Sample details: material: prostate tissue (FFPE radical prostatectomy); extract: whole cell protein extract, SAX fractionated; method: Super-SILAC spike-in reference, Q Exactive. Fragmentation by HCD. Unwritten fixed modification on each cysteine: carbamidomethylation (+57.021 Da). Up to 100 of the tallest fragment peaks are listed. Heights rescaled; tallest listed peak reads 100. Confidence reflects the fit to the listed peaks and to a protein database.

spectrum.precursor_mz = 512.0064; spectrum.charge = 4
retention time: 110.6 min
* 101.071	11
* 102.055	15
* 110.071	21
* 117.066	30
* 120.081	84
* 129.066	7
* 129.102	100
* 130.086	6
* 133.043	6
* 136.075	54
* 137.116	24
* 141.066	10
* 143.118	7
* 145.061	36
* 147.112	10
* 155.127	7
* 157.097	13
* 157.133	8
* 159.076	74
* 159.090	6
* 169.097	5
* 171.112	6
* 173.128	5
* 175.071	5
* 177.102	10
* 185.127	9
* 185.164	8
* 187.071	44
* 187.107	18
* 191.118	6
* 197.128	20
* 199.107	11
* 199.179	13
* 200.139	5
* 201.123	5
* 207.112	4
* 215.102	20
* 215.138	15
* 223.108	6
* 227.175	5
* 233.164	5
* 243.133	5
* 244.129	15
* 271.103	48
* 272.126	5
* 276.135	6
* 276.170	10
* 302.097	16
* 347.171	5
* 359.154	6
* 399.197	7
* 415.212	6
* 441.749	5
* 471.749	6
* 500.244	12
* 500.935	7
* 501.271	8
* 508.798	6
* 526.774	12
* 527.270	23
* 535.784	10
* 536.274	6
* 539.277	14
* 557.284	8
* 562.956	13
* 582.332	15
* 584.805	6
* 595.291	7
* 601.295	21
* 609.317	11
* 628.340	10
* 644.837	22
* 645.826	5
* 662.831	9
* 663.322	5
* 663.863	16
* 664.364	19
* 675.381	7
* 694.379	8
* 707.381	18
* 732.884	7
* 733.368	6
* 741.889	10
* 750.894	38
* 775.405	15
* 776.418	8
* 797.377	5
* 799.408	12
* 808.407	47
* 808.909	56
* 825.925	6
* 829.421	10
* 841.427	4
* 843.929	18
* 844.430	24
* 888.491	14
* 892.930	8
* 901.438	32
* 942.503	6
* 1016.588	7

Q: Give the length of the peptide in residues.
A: 18 residues.

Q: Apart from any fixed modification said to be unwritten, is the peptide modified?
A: None.

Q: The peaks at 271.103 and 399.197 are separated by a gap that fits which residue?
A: The gap comes to 128.094. The residue that fits is lysine (K), residue mass 128.095.

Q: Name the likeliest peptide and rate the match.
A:
#1 SGVDADSSYFKIFKTKHD - 0.99

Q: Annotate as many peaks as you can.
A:
271.103  y(2)
399.197  y(3)
500.244  y(4)
628.340  y(5)
775.405  y(6)
888.491  y(7)
1016.588  y(8)
508.798  y(8)²⁺
582.332  y(9)²⁺
663.863  y(10)²⁺
707.381  y(11)²⁺
750.894  y(12)²⁺
500.935  y(12)³⁺
808.407  y(13)²⁺
539.277  y(13)³⁺
843.929  y(14)²⁺
562.956  y(14)³⁺
901.438  y(15)²⁺
601.295  y(15)³⁺
145.061  b(2)
244.129  b(3)
359.154  b(4)
741.889  y(12)-H2O²⁺
799.408  y(13)-H2O²⁺
892.930  y(15)-NH3²⁺
117.066  a(2)
129.102  internal-GV-CO
157.097  internal-GV
159.076  internal-DA-CO
175.071  internal-SS
187.071  internal-DA
187.107  internal-VD-CO
215.102  internal-VD
272.126  internal-GVD
276.170  internal-FK
302.097  internal-DAD
110.071  imm. H
120.081  imm. F
136.075  imm. Y
501.271  y(12)³⁺ 13C
664.364  y(10)²⁺ 13C
808.909  y(13)²⁺ 13C
844.430  y(14)²⁺ 13C

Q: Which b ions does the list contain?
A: b2, b3 and b4.

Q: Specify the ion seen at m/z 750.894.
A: Identity of m/z 750.894: y(12)²⁺ - the last 12 residues (SSYFKIFKTKHD), charge 2+.

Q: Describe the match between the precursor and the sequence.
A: The calculated m/z comes out at 512.0048, for an error of +3.1 ppm.